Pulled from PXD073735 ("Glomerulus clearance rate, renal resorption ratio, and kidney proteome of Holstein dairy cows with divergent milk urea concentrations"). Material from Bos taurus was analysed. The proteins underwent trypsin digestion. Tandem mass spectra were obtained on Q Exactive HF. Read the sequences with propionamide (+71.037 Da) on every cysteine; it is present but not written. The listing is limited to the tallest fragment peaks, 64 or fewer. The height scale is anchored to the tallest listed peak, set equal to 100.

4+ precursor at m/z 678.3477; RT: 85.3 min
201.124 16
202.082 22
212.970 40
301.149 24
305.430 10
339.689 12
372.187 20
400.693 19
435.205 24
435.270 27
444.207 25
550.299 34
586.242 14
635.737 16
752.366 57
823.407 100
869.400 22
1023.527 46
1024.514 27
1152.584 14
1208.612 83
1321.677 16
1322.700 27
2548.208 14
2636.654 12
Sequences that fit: {"QDATSTITSIASNVIGQSLAW[Oxidation]DFIR": "40%"}
Observed mass: 2709.362 Da
Peak labels: internal SI at 201.12, internal SN at 202.08, internal SNV at 301.15, internal ASNV at 372.19, y3 at 435.27, y4 at 550.30, b6-H2O at 586.24, y5 at 752.37, y6 at 823.41, y8 at 1023.53, y10 at 1208.61, y11 at 1321.68